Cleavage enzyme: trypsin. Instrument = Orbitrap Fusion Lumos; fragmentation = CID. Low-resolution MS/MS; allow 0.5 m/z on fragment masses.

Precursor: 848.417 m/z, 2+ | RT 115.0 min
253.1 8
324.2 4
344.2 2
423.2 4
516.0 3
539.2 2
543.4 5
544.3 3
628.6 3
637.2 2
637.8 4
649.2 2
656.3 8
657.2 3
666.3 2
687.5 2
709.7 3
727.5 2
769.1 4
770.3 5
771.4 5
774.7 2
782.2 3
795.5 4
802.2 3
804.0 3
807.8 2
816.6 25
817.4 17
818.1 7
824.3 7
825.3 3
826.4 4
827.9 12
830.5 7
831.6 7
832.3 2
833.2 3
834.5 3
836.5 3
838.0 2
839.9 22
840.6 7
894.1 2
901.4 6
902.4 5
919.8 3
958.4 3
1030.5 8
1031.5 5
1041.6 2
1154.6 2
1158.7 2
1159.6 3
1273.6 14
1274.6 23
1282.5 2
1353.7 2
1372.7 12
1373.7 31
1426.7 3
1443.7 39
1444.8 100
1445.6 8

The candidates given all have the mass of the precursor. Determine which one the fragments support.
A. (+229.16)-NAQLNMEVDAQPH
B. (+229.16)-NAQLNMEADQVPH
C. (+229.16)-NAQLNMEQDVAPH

C ((+229.16)-NAQLNMEQDVAPH). A count of matched b and y ions gives 10 for A, 10 for B and 15 for C.

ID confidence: 99%
Ions assigned: 253.1 = y2 +PH | 324.2 = y3 +A | 423.2 = y4 +V | 666.3 = y6 +QD | 795.5 = y7 +E | 344.2 = b1 +(+229.16)-N | 543.4 = b3 +AQ | 656.3 = b4 +L | 770.3 = b5 +N | 901.4 = b6 +M | 1030.5 = b7 +E | 1158.7 = b8 +Q | 1273.6 = b9 +D | 1372.7 = b10 +V | 1443.7 = b11 +A | 1426.7 = b11-NH3 | 657.2 = b4 isotope | 1031.5 = b7 isotope